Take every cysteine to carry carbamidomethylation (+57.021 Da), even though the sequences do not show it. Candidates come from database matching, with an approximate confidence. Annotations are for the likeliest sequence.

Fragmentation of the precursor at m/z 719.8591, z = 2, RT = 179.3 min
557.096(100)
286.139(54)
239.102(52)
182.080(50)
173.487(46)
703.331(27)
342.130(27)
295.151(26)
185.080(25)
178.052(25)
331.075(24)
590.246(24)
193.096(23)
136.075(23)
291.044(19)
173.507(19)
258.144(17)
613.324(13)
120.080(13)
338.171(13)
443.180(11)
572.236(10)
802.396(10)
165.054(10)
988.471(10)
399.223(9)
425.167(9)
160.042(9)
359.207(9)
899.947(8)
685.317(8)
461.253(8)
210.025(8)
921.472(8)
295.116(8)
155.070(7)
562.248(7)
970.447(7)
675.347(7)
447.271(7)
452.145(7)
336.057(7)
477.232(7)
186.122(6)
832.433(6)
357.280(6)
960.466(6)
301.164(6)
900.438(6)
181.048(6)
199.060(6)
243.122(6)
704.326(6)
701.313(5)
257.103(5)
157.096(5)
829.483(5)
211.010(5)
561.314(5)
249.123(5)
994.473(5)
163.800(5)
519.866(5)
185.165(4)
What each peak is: y1 +Y (182.08), y2 +G (239.10), y3 +V (338.17), b3 +DGL (286.14), b4 +L (399.22), b9-H2O (970.45), a3 (258.14), PED internal (342.13), DTFI internal (477.23), PEDTF internal (590.25), PEDTFI internal (703.33), imm. F (120.08), imm. Y (136.08)
Candidate sequences: {"DGLLPEDTFIVGY": "99%"}
Chemical formula: C67H99N13O22
Calculated monoisotopic mass: 1437.7028 Da
Precursor error: +0.6 ppm
Source protein: Glucose-6-phosphate 1-dehydrogenase X (G6pdx, Q00612)
Protein positions: 58-70
Taxon: Mus musculus

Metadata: Sample: Mus musculus. Protein digestion was performed with trypsin. The measurements used Orbitrap Fusion Lumos as the mass spectrometer and HCD for fragmentation.